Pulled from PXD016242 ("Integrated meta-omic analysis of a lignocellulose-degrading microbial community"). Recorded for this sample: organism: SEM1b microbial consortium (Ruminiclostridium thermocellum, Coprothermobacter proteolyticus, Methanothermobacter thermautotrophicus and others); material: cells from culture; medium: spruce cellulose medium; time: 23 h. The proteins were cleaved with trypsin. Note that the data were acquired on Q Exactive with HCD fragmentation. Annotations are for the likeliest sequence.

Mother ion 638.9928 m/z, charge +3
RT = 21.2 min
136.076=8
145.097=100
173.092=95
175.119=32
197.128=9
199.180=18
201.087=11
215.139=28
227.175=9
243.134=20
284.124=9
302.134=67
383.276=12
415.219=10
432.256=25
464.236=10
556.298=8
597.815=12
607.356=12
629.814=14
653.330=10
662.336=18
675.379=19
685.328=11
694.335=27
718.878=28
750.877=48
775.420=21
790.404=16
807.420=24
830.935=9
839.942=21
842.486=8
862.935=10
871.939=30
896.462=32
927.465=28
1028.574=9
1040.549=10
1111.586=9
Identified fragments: 145.097 = a2; 173.092 = b2; 302.134 = b3; 750.877 = y12 2+; 871.939 = y14 2+; 718.878 = y12-CH4SO 2+; 215.139 = int. EI-CO; 927.465 = y7; 694.335 = y11 2+; 432.256 = y3; 807.420 = y13 2+; 775.420 = y13-CH4SO 2+; 839.942 = y14-CH4SO 2+; 243.134 = int. EI; 675.379 = y5; 199.180 = int. II-CO; 662.336 = y11-CH4SO 2+; 790.404 = y6; 629.814 = y10 2+; 597.815 = y10-CH4SO 2+; 201.087 = int. AE; 685.328 = y11-H2O 2+; 464.236 = y7 2+; 415.219 = b4; 862.935 = y14-H2O 2+; 1040.549 = y8; 284.124 = b3-H2O; 1111.586 = y9; 227.175 = int. II; 556.298 = y9 2+
Best match: TAEIIQ[Deamidated]M[Oxidation]ALHDKDREK (confidence 0.99)
Modifications: deamidation on Q6 and oxidation on M7
Elemental formula: C80H135N23O29S
Explained intensity: 84%
Bond coverage: 11 of 15
Residues whose order the peaks leave open: T1-A2, K12-D13, R14-K16